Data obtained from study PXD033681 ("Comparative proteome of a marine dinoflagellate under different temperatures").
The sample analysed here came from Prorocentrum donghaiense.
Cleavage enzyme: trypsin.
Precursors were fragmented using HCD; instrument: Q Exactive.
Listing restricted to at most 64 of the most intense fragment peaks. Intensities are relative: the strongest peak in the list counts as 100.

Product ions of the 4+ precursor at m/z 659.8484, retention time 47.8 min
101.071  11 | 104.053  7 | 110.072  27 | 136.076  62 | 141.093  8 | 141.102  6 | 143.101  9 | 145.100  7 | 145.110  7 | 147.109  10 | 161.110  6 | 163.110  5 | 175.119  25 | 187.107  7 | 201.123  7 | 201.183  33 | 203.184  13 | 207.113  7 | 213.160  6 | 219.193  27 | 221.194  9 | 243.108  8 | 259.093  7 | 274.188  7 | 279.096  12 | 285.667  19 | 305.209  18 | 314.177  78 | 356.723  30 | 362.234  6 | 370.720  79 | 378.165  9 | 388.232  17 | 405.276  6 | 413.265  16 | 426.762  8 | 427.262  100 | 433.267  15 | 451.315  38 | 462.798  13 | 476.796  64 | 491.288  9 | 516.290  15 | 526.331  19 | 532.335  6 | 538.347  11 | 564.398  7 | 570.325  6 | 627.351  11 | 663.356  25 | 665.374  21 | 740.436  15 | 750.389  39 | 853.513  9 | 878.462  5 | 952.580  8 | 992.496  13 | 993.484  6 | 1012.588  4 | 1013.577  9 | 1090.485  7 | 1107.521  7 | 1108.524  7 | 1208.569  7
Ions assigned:
Imm-Q	101.071
Imm-H	110.072
Imm-Y	136.076
y1	175.119
int. VT	201.123
int. IV	213.160
int. NQ	243.108
y2	274.188
int. YD	279.096
b3++	285.667
b4++	314.177
b1	362.234
b5++	370.720
int. VYD	378.165
y3	388.232
a2	405.276
b6++	427.262
b2	433.267
b7++	476.796
y4	516.290
b8++	526.331
b3	570.325
b4	627.351
y5	663.356
b10++	665.374
b5	740.436
y6	750.389
b6	853.513
y7	878.462
b7	952.580
y8	992.496
y9-NH3	1090.485
y9	1107.521
y9 13C	1108.524
y10	1208.569
Candidates, best first:
1) (+304.21)-GAHGIIVVYDVTDNQSFQNVR 0.99
PTMs: an iTRAQ 8-plex tag on the N-terminus; Molecular formula: C109[13C]7H182N33[15N]O36; Precursor mass error: -0.6 ppm; Cleavages seen: 19 of 20; Protein: Ras-related protein Rab-1A (PCOR1329_LOCUS84119, A0ABN9YAM9); Residues: 107-127; Neutral mass: 2635.364 Da; Order taken from the database: Y9-D10